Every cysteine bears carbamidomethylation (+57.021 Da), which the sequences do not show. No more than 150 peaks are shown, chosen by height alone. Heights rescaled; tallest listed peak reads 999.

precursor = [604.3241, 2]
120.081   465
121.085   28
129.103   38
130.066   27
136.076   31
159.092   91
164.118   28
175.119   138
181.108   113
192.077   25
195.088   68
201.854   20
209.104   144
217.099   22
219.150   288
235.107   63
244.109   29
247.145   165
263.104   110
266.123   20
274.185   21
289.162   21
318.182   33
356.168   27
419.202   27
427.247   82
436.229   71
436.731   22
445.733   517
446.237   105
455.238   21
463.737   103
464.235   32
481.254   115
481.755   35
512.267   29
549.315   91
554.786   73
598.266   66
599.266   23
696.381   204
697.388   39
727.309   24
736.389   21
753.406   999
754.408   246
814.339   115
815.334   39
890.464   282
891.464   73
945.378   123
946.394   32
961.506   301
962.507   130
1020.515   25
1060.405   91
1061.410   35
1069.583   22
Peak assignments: 175.12 y1, 289.16 y2, 436.23 y3, 549.32 y4, 696.38 y5, 753.41 y6, 890.46 y7, 445.73 y7++, 961.51 y8, 481.25 y8++, 554.79 y9++, 247.15 b2, 318.18 b3, 455.24 b4, 512.27 b5, 419.20 y3-NH3, 736.39 y6-NH3, 219.15 a2, 427.25 a4, 181.11 internal AH-CO, 195.09 internal HG, 209.10 internal AH, 266.12 internal AHG, 120.08 immonium F, 121.09 immonium F isotope, 446.24 y7++ isotope, 481.76 y8++ isotope, 697.39 y5 isotope, 754.41 y6 isotope, 891.46 y7 isotope, 962.51 y8 isotope
Sequences that fit: {"VFAHGFLFNR": "99%"}
PTMs: none; Formula: C59H82N16O12; Calculated mass: 1206.6298 Da; Backbone bonds with an ion: 9 of 9; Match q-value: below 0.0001; Neutral mass: 1206.634 Da; Order taken from the database: none
Apparently also in the isolation window: FDMSEYMER, 2+, precursor 604.24. Ions: 263.10 b2, 598.27 y4, 727.31 y5, 814.34 y6, 945.38 y7, 1060.41 y8

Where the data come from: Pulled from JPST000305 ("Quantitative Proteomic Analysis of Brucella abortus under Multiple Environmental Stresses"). Sample from Brucella abortus. Cells were washed, sonicated in lysis buffer, then proteins were reduced, alkylated and trypsin-digested in solution. Nano-LC C18, 195 min gradient, Q Exactive HF, data-dependent top-15 HCD, label-free quantification with Proteome Discoverer/SEQUEST. The sample: strain: 104-M; material: cells. Peptides were generated by digestion with trypsin.